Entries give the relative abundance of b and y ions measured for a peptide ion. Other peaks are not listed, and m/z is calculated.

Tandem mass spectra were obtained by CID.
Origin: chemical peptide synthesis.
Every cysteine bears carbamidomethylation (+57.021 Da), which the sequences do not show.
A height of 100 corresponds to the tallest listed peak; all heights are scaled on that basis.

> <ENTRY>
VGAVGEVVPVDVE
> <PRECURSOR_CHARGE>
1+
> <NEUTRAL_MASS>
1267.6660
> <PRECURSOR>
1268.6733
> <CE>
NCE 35
peak_mz	Int.	ion
513.267	9	b6
558.277	40	y5
612.335	48	b7
657.345	17	y6
711.404	100	b8
756.414	6	y7
808.456	9	b9
885.456	3	y8
907.525	26	b10
942.478	11	y9
1022.552	32	b11
1041.546	3	y10
1112.583	2	y11
1121.620	62	b12

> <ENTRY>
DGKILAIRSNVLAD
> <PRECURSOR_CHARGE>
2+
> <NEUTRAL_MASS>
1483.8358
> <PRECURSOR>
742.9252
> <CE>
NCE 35
peak_mz	Int.	ion
301.151	7	b3
318.166	4	y3
414.235	25	b4
417.234	2	y4
434.274	1	b8^2+
527.319	30	b5
531.277	2	y5
534.812	6	b10^2+
584.346	40	b11^2+
598.356	24	b6
618.309	5	y6
640.888	79	b12^2+
656.901	9	y12^2+
676.406	100	b13^2+
685.412	48	y13^2+
711.440	23	b7
774.410	26	y7
867.541	18	b8
887.495	26	y8
954.573	4	b9
958.532	43	y9
1068.616	7	b10
1071.616	56	y10
1167.684	23	b11
1184.700	25	y11
1280.769	3	b12

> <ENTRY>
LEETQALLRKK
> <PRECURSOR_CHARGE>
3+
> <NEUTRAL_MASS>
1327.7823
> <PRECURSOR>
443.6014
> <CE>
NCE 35
peak_mz	Int.	ion
216.158	1	y3^2+
243.134	14	b2
428.790	1	y7^2+
431.309	3	y3
479.314	6	y8^2+
544.393	100	y4
601.283	4	b5
608.356	34	y10^2+

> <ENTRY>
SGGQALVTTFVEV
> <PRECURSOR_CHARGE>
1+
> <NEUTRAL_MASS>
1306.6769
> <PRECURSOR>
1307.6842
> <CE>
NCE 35
peak_mz	Int.	ion
493.266	1	y4
514.262	2	b6
613.330	16	b7
695.361	5	y6
714.378	13	b8
794.429	3	y7
815.426	10	b9
907.513	4	y8
962.494	41	b10
978.551	3	y9
1061.563	100	b11
1106.609	1	y10
1163.631	2	y11
1190.605	99	b12
1220.652	1	y12

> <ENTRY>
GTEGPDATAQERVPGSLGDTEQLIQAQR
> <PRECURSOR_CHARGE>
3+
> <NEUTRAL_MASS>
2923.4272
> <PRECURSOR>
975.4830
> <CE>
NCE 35
peak_mz	Int.	ion
303.178	2	y2
374.215	8	y3
502.273	21	y4
557.220	2	b6
607.276	1	b12^2+
615.357	19	y5
628.257	3	b7
629.823	1	y11^2+
656.810	5	b13^2+
686.365	1	y12^2+
705.336	3	b14^2+
728.441	11	y6
729.305	8	b8
758.392	1	y14^2+
777.363	7	b16^2+
800.342	3	b9
806.918	100	y15^2+
833.905	15	b17^2+
856.500	17	y7
862.416	5	b18^2+
919.929	14	b19^2+
928.401	2	b10
934.503	16	y17^2+
985.543	6	y8
999.024	8	y18^2+
1034.974	4	b21^2+
1057.443	2	b11
1063.053	14	y19^2+
1086.590	13	y9
1099.004	29	b22^2+
1149.096	34	y21^2+
1155.546	15	b23^2+
1184.614	23	y22^2+
1201.617	6	y10
1212.088	20	b24^2+
1213.544	12	b12
1242.128	5	y23^2+
1258.639	17	y11
1276.117	15	b25^2+
1290.654	23	y24^2+
1311.636	5	b26^2+
1312.613	46	b13
1319.165	19	y25^2+
1371.723	4	y12
1375.665	9	b27^2+
1383.686	4	y26^2+
1458.755	1	y13
1515.776	1	y14
1612.829	10	y15

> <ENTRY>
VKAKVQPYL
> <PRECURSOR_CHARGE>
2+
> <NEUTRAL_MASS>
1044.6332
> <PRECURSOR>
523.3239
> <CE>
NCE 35
peak_mz	Int.	ion
228.171	14	b2
295.165	7	y2
299.208	2	b3
374.224	2	y6^2+
376.245	3	b7^2+
392.218	37	y3
409.742	6	y7^2+
427.303	7	b4
457.777	100	b8^2+
473.790	30	y8^2+
619.345	4	y5
654.430	39	b6
747.440	7	y6
751.482	3	b7
818.477	89	y7
914.546	5	b8

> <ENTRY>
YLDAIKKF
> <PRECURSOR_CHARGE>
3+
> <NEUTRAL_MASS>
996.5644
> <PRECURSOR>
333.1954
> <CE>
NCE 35
peak_mz	Int.	ion
166.086	2	y1
277.155	6	b2
294.181	1	y2
303.702	18	y5^2+
352.703	3	b6^2+
361.216	73	y6^2+
392.182	3	b3
417.758	100	y7^2+
422.276	3	y3
535.360	1	y4
606.397	1	y5

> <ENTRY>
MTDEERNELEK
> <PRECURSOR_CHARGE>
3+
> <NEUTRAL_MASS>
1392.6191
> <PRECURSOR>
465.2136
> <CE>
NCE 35
peak_mz	Int.	ion
233.095	3	b2
394.717	1	y6^2+
459.238	3	y7^2+
523.759	5	y8^2+
581.273	48	y9^2+
632.325	100	y5

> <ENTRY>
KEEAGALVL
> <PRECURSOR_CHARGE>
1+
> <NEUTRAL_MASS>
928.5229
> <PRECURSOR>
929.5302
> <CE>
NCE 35
peak_mz	Int.	ion
387.187	2	b3
458.225	3	b4
515.246	2	b5
543.350	1	y6
586.283	12	b6
672.393	1	y7
699.367	36	b7
798.436	100	b8

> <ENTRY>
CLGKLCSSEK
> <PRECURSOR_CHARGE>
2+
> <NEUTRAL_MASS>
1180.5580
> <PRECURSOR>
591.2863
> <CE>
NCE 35
peak_mz	Int.	ion
274.122	15	b2
276.155	6	y2
286.665	2	b5^2+
331.143	15	b3
363.187	5	y3
426.218	3	y7^2+
450.219	15	y4
453.712	2	b8^2+
454.729	23	y8^2+
459.238	11	b4
511.271	15	y9^2+
518.234	5	b9^2+
572.323	20	b5
610.250	28	y5
723.334	64	y6
732.353	7	b6
819.385	5	b7
851.429	13	y7
906.417	8	b8
908.451	100	y8
1021.535	3	y9
1035.460	21	b9

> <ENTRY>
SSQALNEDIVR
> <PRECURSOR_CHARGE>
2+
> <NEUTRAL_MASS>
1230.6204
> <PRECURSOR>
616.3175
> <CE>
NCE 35
peak_mz	Int.	ion
175.071	4	b2
274.187	22	y2
303.130	7	b3
374.167	24	b4
387.271	10	y3
487.251	37	b5
502.298	24	y4
529.285	47	y9^2+
572.801	4	y10^2+
601.294	8	b6
631.341	27	y5
730.337	9	b7
745.384	100	y6
845.364	5	b8
858.468	53	y7
929.505	51	y8
958.448	12	b9
1057.516	18	b10